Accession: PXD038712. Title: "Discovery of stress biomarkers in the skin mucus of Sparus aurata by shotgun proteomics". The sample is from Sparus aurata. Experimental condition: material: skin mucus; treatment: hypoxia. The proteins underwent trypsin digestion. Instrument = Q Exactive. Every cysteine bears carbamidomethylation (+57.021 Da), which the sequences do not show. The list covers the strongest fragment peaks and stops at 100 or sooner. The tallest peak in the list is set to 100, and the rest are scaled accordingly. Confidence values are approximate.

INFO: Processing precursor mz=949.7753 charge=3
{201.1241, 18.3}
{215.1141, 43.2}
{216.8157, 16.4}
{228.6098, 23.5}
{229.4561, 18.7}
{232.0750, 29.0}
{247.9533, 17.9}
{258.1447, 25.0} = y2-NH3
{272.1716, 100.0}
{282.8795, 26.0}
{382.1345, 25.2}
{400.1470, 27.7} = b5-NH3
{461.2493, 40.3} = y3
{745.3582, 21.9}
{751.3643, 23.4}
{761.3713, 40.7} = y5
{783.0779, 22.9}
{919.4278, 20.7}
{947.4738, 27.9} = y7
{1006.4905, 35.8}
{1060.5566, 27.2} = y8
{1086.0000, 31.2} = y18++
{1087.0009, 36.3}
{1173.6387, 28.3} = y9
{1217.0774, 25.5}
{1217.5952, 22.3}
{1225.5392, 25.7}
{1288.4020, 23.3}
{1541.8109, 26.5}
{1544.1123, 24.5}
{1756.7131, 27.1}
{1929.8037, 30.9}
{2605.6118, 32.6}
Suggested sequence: SNGGTFLCAVDDANDHILSVWNWQK (very likely, 90%)
Calculated monoisotopic mass: 2846.3082 Da; Error: -1.5 ppm; Bond coverage: 6 of 24; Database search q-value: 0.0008